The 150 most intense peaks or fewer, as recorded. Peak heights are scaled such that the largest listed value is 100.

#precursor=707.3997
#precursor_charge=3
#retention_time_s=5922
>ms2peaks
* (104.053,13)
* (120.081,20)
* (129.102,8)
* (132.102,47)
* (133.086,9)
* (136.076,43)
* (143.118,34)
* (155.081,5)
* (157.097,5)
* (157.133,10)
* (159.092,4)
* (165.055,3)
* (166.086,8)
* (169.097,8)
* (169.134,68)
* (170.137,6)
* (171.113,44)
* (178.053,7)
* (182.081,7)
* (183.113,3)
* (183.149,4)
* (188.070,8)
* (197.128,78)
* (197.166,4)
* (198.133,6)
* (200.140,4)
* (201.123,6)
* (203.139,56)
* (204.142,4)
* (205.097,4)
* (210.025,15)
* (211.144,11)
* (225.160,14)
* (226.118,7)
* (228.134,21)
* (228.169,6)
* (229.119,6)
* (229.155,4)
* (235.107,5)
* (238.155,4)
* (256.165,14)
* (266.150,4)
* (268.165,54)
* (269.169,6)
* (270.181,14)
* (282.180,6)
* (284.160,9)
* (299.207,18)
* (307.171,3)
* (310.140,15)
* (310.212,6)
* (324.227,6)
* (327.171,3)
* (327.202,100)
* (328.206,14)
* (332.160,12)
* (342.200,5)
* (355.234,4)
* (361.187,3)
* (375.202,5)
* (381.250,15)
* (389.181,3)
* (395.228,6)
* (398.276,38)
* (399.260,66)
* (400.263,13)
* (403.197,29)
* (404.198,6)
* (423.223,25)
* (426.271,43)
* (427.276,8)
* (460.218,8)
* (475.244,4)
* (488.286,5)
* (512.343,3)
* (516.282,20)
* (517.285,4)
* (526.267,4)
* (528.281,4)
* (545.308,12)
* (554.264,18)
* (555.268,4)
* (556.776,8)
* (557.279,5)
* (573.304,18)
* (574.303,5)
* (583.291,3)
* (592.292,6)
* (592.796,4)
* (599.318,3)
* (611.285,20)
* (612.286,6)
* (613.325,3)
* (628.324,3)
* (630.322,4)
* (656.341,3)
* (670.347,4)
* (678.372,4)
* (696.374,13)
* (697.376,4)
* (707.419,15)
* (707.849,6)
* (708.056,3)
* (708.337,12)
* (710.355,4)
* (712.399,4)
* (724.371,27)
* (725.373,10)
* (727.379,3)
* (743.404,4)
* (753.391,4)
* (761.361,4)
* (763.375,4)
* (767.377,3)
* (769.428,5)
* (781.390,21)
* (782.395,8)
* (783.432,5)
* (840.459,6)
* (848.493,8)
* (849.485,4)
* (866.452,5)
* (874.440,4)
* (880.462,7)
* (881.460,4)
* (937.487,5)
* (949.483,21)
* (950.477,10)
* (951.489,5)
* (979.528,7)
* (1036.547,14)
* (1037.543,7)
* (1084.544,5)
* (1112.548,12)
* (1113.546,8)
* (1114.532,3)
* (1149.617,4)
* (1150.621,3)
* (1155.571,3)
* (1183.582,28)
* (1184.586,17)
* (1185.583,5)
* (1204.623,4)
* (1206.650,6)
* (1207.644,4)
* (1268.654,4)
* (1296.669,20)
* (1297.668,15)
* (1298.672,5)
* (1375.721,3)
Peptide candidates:
1. AVVGVPPDIMGIGPAYAIPVAL | high
Theoretical neutral mass: 2119.1751 Da
Mass error: +1.0 ppm
Intensity explained: 51%
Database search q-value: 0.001
Source protein: 3-ketoacyl-CoA thiolase, peroxisomal (ACAA1, P09110)
Species: Homo sapiens
Neutral mass: 2119.177 Da
Stretches of unproven order: A1-V2, P6-I9, I12-G13, P14-A17, P19-V20
Fragment annotation:
ion	m/z
b4	327.202
y4	399.260
y2	203.139
internal IGP	268.165
y1	132.102
b2	171.113
imm. Y	136.076
b5	426.271
a5	398.276
a2	143.118
internal PAYA	403.197
internal PPDI	423.223
internal GIG	228.134
internal PPDIMG	611.285
internal PAYAI	516.282
a4	299.207
internal PPDIM	554.264
internal PPD	310.140
y4-H2O	381.250
internal VVG	256.165
b3	270.181
b11	1036.547
b4 M+1	328.206
y4 M+1	400.263
imm. M	104.053
internal PAY	332.160
b5 M+1	427.276
b9	848.493
internal GPA	226.118
b10	979.528
b11 M+1	1037.543
internal AIP	282.180
internal PPDIMG M+1	612.286
internal PAYA M+1	404.198
internal IPV	310.212
b13	1206.650
internal IGP M+1	269.169
b13 M+1	1207.644
internal PPDIM M+1	555.268
internal VVGV	355.234
y2 M+1	204.142
internal PAYAI M+1	517.285
y5	512.343
internal GPAY	389.181

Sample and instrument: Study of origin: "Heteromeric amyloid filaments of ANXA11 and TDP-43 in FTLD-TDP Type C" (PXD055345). Organism of origin: Homo sapiens. Conditions of this sample: material: prefrontal cortex, sarkosyl-insoluble filament extract; clinical group: FTLD-TDP type C; extract: sarkosyl-insoluble, chymotrypsin digest; fraction: 3. Digestion was done with chymotrypsin. Run on Q Exactive Plus, fragmented with HCD.